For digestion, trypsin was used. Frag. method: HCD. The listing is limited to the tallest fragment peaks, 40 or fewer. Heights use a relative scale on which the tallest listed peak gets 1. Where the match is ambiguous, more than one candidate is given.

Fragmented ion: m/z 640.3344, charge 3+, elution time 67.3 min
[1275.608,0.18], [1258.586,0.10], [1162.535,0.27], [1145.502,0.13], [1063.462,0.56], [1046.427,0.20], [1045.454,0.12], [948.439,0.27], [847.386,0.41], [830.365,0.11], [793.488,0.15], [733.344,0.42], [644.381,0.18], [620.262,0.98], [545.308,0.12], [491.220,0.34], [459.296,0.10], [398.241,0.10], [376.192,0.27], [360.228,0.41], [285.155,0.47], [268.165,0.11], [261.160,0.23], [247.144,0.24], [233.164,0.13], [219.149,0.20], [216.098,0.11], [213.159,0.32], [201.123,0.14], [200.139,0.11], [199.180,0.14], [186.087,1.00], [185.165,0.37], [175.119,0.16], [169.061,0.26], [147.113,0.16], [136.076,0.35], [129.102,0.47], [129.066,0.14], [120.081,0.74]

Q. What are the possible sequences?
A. {"GQVLFVLVDTNIEDNSR": "99%"}

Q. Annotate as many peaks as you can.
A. y1 = 175.119; y3 = 376.192; y4 = 491.220; y5 = 620.262; y6 = 733.344; y7 = 847.386; y8 = 948.439; y9 = 1063.462; y10 = 1162.535; y11 = 1275.608; b2 = 186.087; b3 = 285.155; b4 = 398.241; b5 = 545.308; b6 = 644.381; y7-17 = 830.365; y9-18 = 1045.454; y9-17 = 1046.427; y10-17 = 1145.502; y11-17 = 1258.586; b2-17 = 169.061; internal VL-28 = 185.165; internal VL = 213.159; internal TN = 216.098; internal FV-28 = 219.149; internal LF-28 = 233.164; internal FV = 247.144; internal LF = 261.160; internal VLF = 360.228; internal VLFV = 459.296; Imm-F = 120.081

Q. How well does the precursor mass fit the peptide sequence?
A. The calculated value is m/z 640.3338, and the resulting error is +0.9 ppm.